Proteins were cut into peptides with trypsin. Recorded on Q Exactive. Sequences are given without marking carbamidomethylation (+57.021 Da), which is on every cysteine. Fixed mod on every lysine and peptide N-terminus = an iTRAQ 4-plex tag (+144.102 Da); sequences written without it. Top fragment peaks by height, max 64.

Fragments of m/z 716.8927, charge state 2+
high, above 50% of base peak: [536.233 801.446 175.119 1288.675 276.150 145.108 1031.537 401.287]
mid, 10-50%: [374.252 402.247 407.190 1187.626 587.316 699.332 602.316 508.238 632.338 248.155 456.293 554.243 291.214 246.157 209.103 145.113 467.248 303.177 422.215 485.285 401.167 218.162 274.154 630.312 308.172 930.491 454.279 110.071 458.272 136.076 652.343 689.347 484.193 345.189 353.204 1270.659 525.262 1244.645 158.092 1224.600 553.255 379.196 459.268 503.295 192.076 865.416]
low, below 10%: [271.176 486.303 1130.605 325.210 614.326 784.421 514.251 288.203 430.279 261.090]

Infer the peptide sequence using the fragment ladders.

The precursor appears at m/z 716.8927 with charge 2+; its neutral mass is 1431.771 Da.

y series, C-terminal end first, starting from the mass of water plus a proton (19.018):
y1 175.119: +156.101 = R
y2 288.203: +113.084 = L/I
y3 401.287: +113.084 = L/I
y(n) 801.446: +400.159 = residues left unassigned
y(n) 930.491: +129.045 = E
y(n) 1031.537: +101.046 = T
y(n) 1130.605: +99.068 = V
y(n) 1187.626: +57.021 = G
Intact peptide (MH+) less the final y ion: 245.15 = T with the terminal +144.10

The b-ion series, read from the N-terminus, with a start of 1.007 (one proton):
b1 246.157: +245.150 = T with the terminal +144.10
b2 303.177: +57.020 = G
b3 402.247: +99.070 = V
b4 503.295: +101.048 = T
b5 632.338: +129.043 = E

Sequence with mass gaps: TGVTE(400.159 Da)LLR. L is written for L/I.

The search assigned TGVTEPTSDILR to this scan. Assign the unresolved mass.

400.159: PTSD, 400.159 by calculation
The peptide's calculated mass is 1431.769 Da.

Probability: 99%
Peak assignments: whole tag at 145.108 | y1-17 at 158.092 | y1 at 175.119 | a1 at 218.162 | b1 at 246.157 | y2-17 at 271.176 | y2 at 288.203 | b2 at 303.177 | a3 at 374.252 | PTSD internal at 401.167 | y3 at 401.287 | b3 at 402.247 | b4-18 at 485.285 | b4 at 503.295 | PTSDI internal at 514.251 | b5-18 at 614.326 | b5 at 632.338 | y7-17 at 784.421 | y7 at 801.446 | y8 at 930.491 | y9 at 1031.537 | y10 at 1130.605 | y11 at 1187.626